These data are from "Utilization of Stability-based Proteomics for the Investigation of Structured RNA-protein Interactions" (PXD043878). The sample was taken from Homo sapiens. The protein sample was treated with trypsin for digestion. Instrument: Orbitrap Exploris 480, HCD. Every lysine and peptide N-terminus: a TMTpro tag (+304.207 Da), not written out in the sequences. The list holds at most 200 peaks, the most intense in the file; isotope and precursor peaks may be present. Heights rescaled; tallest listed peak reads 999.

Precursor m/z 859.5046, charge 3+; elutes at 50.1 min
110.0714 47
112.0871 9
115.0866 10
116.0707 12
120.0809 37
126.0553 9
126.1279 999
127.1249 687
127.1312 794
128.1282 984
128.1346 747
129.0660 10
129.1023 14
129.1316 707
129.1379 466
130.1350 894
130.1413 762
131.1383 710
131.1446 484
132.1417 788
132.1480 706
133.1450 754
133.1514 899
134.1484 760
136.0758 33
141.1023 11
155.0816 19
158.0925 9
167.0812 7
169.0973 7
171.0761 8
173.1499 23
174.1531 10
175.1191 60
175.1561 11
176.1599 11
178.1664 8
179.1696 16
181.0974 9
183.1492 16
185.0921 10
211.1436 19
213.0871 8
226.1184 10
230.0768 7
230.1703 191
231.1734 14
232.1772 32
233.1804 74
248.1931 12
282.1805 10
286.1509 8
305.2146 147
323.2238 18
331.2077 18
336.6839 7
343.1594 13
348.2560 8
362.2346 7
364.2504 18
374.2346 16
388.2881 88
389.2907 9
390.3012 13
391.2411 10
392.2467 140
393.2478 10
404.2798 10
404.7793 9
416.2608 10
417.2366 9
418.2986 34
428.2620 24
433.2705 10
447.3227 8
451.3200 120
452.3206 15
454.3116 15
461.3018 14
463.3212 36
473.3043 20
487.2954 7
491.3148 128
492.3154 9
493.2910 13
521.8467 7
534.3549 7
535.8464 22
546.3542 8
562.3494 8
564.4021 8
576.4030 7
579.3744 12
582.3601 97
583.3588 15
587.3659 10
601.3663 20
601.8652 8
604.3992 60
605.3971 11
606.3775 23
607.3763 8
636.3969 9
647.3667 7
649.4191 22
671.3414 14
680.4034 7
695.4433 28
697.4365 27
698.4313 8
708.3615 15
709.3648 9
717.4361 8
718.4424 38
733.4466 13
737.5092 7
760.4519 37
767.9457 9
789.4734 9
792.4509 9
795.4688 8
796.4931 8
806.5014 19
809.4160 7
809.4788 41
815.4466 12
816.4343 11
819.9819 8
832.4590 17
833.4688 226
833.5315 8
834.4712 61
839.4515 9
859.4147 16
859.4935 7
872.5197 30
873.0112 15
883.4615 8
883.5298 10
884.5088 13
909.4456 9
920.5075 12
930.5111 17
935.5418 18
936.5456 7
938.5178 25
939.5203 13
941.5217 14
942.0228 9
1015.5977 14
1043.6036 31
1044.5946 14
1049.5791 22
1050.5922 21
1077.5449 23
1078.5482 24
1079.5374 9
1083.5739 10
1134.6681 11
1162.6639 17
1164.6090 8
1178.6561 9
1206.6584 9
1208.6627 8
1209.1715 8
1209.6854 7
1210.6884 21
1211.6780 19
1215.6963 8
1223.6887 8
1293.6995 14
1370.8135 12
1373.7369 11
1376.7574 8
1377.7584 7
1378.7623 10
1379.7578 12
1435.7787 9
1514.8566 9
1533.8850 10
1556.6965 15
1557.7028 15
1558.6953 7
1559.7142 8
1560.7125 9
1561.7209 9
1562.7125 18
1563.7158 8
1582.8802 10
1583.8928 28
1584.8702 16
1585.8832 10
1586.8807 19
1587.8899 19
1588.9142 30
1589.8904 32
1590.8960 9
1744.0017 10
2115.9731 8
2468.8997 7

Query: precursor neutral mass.
The neutral mass is 2575.492 Da, from (m/z − 1.00728) × 3.

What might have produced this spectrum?
SVINDPIYKENIMK
Chance of being right: 0.99
Competing matches: none

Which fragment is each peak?
451.32 y1
582.36 y2
695.44 y3
809.48 y4
938.52 y5
1370.81 y6
1533.89 y7
872.52 y9^2+
392.25 b1
491.31 b2
604.40 b3
718.44 b4
833.47 b5
930.51 b6
1043.60 b7
1206.66 b8
819.98 b9^2+
884.51 b10^2+
941.52 b11^2+
792.45 y4-17
920.51 y5-18
473.30 b2-18
815.45 b5-18
816.43 b5-17
364.25 a1
463.32 a2
576.40 a3
183.15 internal-PI-28
185.09 internal-DP-28
211.14 internal-PI
213.09 internal-DP
230.08 internal-ND
343.16 internal-IND
534.35 internal-KE-28
562.35 internal-KE
789.47 internal-KENI
839.45 internal-YKEN
136.08 imm Y
305.21 tag ion
126.13 reporter
127.12 reporter
127.13 reporter
128.13 reporter
128.13 reporter
129.13 reporter
129.14 reporter
130.14 reporter
130.14 reporter
131.14 reporter
131.14 reporter
132.14 reporter
132.15 reporter
133.15 reporter
133.15 reporter
134.15 reporter
393.25 b1 13C
452.32 y1 13C
492.32 b2 13C
583.36 y2 13C
605.40 b3 13C
834.47 b5 13C
939.52 y5 13C
942.02 b11^2+ 13C